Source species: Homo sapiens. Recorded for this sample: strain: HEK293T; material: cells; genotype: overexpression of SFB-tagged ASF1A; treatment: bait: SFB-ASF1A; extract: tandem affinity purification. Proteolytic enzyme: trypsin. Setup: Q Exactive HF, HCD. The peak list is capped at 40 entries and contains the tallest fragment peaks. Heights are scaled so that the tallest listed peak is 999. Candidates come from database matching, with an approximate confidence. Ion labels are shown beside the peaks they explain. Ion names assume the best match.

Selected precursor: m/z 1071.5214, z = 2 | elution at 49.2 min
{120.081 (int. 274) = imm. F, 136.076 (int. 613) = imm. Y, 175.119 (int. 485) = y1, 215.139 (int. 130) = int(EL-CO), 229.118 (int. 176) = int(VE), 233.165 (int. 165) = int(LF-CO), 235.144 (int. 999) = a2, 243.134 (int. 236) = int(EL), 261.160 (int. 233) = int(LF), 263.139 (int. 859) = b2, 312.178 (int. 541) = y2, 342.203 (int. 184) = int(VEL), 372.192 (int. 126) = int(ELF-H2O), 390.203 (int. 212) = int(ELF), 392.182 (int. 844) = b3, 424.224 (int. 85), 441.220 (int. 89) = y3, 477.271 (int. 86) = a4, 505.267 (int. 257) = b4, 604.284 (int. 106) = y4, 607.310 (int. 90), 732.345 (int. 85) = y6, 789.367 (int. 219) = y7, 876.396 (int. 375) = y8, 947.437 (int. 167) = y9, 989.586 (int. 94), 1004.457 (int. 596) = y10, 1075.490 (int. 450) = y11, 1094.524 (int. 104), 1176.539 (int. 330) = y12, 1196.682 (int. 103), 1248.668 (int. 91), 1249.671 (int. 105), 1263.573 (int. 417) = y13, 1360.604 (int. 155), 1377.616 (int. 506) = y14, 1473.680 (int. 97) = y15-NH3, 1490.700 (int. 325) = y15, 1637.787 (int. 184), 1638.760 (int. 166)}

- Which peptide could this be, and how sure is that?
  YVELFLNSTAGASGGAYEHR
Confidence: 99%
Could also be: -

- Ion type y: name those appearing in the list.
  y1, y2, y3, y4, y6, y7, y8, y9, y10, y11, y12, y13, y14 and y15.

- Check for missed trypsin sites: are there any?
  None.

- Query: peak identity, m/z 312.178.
  Ion: y2. m/z: 312.178. Corresponds to the last 2 residues (HR), charge 1+.

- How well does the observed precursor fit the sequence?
  The deviation from the calculated m/z of 1071.5162 is +4.9 ppm.